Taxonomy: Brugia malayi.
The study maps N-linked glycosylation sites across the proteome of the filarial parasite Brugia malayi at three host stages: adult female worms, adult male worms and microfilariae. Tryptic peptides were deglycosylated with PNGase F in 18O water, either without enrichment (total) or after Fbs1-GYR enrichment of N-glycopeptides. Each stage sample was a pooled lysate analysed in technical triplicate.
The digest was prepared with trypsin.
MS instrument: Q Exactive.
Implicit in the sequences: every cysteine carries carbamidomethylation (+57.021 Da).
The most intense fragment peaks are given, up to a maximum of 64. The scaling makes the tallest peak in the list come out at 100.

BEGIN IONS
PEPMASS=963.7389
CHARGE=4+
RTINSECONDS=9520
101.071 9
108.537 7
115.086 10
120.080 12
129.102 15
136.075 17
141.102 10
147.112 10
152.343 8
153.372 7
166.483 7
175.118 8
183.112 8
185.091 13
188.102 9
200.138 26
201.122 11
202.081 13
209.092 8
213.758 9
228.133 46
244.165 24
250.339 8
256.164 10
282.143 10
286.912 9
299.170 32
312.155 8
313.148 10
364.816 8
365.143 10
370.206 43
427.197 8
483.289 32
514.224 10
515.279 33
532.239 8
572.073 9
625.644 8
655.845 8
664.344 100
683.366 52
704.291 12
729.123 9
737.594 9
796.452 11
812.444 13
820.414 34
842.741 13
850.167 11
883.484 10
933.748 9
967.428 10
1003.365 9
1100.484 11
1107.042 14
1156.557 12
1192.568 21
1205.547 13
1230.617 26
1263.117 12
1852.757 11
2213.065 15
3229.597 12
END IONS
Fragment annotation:
ion	m/z
y1 +K	147.112
y2 +P	244.165
y5 +PSS	515.279
y7 +PA	683.366
y8 +L	796.452
y9 +S	883.484
y12 +PSY	1230.617
y13++ +P	664.344
y16++ +PQS	820.414
y22++	1156.557
b2 +NL	228.133
b3 +A	299.170
b4 +A	370.206
b5 +I	483.289
b8 +VET	812.444
b21++	1107.042
b24++ +PQS	1263.117
y1-H2O	129.102
b3-NH3	282.143
a2	200.138
internal TV-H2O	183.112
internal SP	185.091
internal TV	201.122
internal LAA	256.164
internal PQS	313.148
internal PPSYS	532.239
Imm-Q	101.071
Imm-Y	136.075
First choice: NLAAIVETTTVENIATNDRGEPQSPPSYSLPAPSSPK 90%
Calculated mass: 3850.9225 Da; Backbone bonds with an ion: 15 of 36; Species: Brugia malayi; Stretches of unproven order: N1-L2, V6-T8, T9-A15, T16-E21, P22-S24, P26-Y28, P31-A32, P33-S35